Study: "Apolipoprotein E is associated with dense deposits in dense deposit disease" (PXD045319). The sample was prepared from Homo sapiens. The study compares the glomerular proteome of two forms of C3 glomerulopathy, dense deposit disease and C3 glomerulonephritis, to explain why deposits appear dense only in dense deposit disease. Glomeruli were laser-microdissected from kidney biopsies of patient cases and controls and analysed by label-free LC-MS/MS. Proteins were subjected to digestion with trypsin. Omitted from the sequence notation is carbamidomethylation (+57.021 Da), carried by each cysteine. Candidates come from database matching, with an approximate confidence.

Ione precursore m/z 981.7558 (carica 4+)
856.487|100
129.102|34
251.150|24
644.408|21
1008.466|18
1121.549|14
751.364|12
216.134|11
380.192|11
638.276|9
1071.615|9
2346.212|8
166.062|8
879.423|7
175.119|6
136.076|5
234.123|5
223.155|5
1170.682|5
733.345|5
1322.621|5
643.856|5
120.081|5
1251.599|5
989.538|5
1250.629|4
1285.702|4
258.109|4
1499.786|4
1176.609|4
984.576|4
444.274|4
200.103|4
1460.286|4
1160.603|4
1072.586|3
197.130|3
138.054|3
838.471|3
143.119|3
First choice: LHEEEIQELQAQIQEQHVQ(deam)IDVDVSKPDLTAALR
Probability: 30%
Measured neutral mass: 3922.994 Da
Peak identities:
856.487,y8+
251.150,b2+
644.408,y6+
1008.466,b8+
1121.549,b9+
751.364,b6+
216.134,internal SK
380.192,b3+
638.276,b5+
1071.615,y10+
2346.212,y21-NH3+
879.423,b7+
175.119,y1+
223.155,a2+
1170.682,y11+
733.345,b6-H2O+
989.538,y18++
1250.629,b33+++
1285.702,y12+
258.109,internal QE
1499.786,y14+
984.576,y9+
200.103,internal QA
838.471,y8-H2O+